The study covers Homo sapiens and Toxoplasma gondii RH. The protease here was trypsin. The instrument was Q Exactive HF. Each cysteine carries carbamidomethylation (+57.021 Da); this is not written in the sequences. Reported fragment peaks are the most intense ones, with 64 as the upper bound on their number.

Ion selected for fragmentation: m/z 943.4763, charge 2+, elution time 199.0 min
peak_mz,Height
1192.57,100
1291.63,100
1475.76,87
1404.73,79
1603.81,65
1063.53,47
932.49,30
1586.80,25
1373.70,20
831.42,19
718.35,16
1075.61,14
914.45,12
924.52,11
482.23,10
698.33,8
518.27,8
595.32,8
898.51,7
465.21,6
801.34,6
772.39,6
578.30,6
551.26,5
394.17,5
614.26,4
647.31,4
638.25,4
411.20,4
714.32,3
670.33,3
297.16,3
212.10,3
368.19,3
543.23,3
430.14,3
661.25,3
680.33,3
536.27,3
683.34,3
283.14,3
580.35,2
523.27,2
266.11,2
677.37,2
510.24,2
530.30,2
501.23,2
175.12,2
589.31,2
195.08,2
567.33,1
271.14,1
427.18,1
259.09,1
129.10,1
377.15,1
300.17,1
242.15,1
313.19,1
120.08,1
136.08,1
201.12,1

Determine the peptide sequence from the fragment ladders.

Precursor: m/z 943.4763; charge: 2+; neutral mass: 1884.938 Da.

Take water plus a proton (19.018) as the start and read the y series from the C-terminus:
y1 175.12: +156.10 = R
y 518.27: +343.15 = a stretch of undetermined residues
y 647.31: +129.04 = E
y 718.35: +71.04 = A
y 831.42: +113.07 = L/I
y 932.49: +101.07 = T
y 1063.53: +131.04 = M
y 1192.57: +129.04 = E
y 1291.63: +99.06 = V
y 1404.73: +113.10 = L/I
y 1475.76: +71.03 = A
y 1603.81: +128.05 = Q
Mass difference, last y ion to MH+: 282.14 = a stretch of undetermined residues

Start at 1.007 (a proton) and follow the b series from the N-terminus:
b2 212.10: +211.09 = a gap that fits N + P (order open)
b3 283.14: +71.04 = A
b4 411.20: +128.06 = Q
b5 482.23: +71.03 = A
b6 595.32: +113.09 = L/I

Reading, N- to C-terminus: <gap 211.09>AQALVEMTLAE<gap 343.15>R (unresolved stretches are given as masses). L is written for L/I.

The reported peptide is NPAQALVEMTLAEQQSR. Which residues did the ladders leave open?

211.09 Da is NP, whose residues add up to 211.096.
343.15 Da is QQS, whose residues add up to 343.149.
The whole peptide comes to 1884.936 Da, against 1884.938 measured.

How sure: 99%
Assigned peaks: y1 (175.12), y4 (518.27), y5 (647.31), y6 (718.35), y7 (831.42), y8 (932.49), y9 (1063.53), y10 (1192.57), y11 (1291.63), y12 (1404.73), y13 (1475.76), y14 (1603.81), b2 (212.10), b3 (283.14), b4 (411.20), b5 (482.23), b6 (595.32), y14-NH3 (1586.80), b2-NH3 (195.08), b3-NH3 (266.11), b4-NH3 (394.17), b5-NH3 (465.21), b6-NH3 (578.30), b7-NH3 (677.37), a6 (567.33), internal AQA (271.14), internal PAQ (297.16), internal QAL (313.19), internal PAQA (368.19), internal PAQALV (580.35)